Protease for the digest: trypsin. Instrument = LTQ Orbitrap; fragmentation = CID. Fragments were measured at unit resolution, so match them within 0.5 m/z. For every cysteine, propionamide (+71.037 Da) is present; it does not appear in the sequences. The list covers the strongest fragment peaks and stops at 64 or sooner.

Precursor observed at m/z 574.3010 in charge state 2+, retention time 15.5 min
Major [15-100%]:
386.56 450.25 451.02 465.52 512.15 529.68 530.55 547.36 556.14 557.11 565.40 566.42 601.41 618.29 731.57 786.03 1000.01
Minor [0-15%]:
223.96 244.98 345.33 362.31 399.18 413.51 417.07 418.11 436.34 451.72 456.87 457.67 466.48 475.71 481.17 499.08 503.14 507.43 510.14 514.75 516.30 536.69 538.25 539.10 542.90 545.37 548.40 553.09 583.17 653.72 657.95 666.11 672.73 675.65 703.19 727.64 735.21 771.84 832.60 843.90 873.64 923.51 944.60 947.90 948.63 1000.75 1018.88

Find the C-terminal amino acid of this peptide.
That is lysine (K).

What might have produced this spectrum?
ISDTIAGQTGGK
Probability correct: 99%

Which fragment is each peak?
y4-NH3 (345.33) | y4 (362.31) | b4-H2O (399.18) | y9 2+ or b4 (417.07) | y10-H2O 2+ (465.52) | b5 (530.55) | y6 (547.36) | y6 M+1 (548.40) | precursor-H2O 2+ (565.40) | b6 (601.41) | y7 (618.29) | y8 (731.57) | y9 (832.60) | b10 (944.60)

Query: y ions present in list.
y4, y6, y7, y8 and y9.